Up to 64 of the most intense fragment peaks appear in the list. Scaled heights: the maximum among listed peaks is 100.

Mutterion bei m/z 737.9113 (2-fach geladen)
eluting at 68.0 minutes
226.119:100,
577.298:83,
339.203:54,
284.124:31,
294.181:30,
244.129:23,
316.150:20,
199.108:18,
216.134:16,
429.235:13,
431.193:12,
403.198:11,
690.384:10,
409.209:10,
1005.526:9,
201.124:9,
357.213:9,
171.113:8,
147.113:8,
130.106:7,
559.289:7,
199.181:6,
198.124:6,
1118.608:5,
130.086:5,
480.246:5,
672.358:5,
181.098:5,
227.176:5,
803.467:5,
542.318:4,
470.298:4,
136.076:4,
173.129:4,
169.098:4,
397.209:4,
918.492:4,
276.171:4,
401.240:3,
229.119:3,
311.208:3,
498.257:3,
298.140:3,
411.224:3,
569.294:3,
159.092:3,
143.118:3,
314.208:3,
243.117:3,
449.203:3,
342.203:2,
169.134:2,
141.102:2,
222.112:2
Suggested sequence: [Carbamidomethyl]-VSLLSDLLPADFK
How sure: favoured
Annotated peaks: 226.119 -> b2-H2O, 577.298 -> y5, 339.203 -> b3-H2O, 284.124 -> int. PAD, 294.181 -> y2, 244.129 -> b2, 316.150 -> int. LSD, 216.134 -> a2, 429.235 -> int. LLSD, 431.193 -> int. PADF, 690.384 -> y6, 409.209 -> y3, 1005.526 -> y9, 201.124 -> int. SL, 357.213 -> b3, 147.113 -> y1, 559.289 -> y5-H2O, 199.181 -> int. LL-CO, 1118.608 -> y10, 130.086 -> y1-NH3, 480.246 -> y4, 672.358 -> b6, 227.176 -> int. LL, 803.467 -> y7, 470.298 -> b4, 173.129 -> int. SL-CO, 169.098 -> int. PA, 397.209 -> int. LPAD, 918.492 -> y8, 276.171 -> y2-H2O, 401.240 -> int. SLLS, 229.119 -> int. DL, 298.140 -> int. LSD-H2O, 314.208 -> int. SLL, 342.203 -> int. DLL, 141.102 -> int. PA-CO

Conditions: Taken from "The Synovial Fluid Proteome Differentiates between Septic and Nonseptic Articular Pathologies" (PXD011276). The sample was sourced from Equus caballus. Recorded for this sample: material: synovial fluid; health: osteoarthritis; extract: ProteoMiner low-abundance protein enrichment, on-bead tryptic digest. Proteins were cut into peptides with trypsin. Which instrument? Q Exactive.